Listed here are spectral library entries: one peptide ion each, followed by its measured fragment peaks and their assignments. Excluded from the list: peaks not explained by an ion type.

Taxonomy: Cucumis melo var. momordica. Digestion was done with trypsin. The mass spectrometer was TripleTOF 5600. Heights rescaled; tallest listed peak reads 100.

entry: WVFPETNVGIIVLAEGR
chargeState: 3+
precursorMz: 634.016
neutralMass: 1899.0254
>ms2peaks
- 175.117[29] [y1]
- 232.137[43] [y2]
- 432.225[86] [y4]
- 545.301[57] [y5]
- 644.368[100] [y6]
- 757.443[85] [y7]
- 927.567[61] [y9]
- 1030.497[64] [b9]
- 1126.537[6] [b10-NH3]
P(correct): 0.99